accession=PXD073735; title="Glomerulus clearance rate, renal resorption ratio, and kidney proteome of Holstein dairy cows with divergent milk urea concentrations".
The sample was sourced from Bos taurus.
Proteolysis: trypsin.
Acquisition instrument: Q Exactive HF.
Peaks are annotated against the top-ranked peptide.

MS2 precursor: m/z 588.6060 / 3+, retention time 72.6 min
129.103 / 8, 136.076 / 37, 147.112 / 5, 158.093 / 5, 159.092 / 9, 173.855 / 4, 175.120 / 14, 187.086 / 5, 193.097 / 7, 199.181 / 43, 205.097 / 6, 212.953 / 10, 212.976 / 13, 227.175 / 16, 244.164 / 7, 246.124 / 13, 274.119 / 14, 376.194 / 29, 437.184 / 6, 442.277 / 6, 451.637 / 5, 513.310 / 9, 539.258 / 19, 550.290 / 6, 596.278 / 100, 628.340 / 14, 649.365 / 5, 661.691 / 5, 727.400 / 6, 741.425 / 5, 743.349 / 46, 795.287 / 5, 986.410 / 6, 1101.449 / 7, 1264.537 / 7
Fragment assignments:
ion	m/z
y5	596.28
y6	743.35
a2	199.18
immonium Y	136.08
y3	376.19
y4	539.26
b2	227.18
y1	175.12
internal SW	274.12
internal SW-CO	246.12
immonium W	159.09
internal SWY	437.18
internal FG	205.10
y1-NH3	158.09
Proposed peptide: LISWYDNEFGYSNR - almost certain, 99%
Modifications: none | Molecular formula: C81H110N20O25 | Bond coverage: 6 of 13 | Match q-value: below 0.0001